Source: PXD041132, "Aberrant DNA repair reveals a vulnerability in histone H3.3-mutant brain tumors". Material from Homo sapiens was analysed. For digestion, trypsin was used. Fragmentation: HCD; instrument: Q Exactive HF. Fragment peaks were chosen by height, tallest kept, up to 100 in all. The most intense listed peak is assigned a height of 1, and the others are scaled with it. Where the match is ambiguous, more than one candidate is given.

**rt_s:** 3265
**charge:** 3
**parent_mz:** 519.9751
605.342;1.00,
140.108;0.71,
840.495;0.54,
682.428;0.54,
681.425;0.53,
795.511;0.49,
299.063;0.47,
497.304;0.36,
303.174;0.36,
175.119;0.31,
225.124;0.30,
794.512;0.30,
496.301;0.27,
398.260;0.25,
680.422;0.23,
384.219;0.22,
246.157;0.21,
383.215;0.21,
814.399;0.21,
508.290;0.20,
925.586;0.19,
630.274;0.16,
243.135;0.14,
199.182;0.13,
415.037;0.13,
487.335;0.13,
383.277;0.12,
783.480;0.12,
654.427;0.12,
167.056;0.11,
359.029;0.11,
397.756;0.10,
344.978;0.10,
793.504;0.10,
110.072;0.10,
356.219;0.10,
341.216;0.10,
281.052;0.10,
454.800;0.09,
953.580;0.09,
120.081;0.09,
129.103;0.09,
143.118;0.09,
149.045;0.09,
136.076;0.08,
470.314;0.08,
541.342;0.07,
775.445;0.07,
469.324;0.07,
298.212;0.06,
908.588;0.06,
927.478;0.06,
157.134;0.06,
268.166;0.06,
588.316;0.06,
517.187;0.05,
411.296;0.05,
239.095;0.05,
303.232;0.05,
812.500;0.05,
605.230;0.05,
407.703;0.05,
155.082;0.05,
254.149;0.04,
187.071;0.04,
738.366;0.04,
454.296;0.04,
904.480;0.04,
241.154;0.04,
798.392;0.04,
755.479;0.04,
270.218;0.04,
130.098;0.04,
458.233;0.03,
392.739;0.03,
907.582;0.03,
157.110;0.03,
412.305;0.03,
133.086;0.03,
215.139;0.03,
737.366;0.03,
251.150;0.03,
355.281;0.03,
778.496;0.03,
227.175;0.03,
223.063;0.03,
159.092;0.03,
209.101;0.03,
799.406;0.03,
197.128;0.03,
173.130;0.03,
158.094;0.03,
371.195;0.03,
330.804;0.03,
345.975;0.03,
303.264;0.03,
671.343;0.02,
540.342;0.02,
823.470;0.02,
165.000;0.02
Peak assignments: 175.119 (y1) | 508.290 (y4) | 605.342 (y5) | 303.174 (y5++) | 775.445 (y7) | 904.480 (y8) | 588.316 (y10++) | 383.277 (b3) | 470.314 (b4) | 654.427 (b5) | 783.480 (b6) | 840.495 (b7) | 953.580 (b8) | 157.110 (y1-H2O) | 158.094 (y1-NH3) | 823.470 (b7-NH3) | 355.281 (a3) | 755.479 (a6) | 812.500 (a7) | 925.586 (a8) | 268.166 (int. GIP) | 371.195 (int. K(prop)EG) | 136.076 (imm(Y))
Peptide matches:
  RIISK(prop)EGIPGLYR, 90%
Molecular formula: C71H120N20O19
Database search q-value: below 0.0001
Residues the ladder does not order: R1-I3, G10-Y12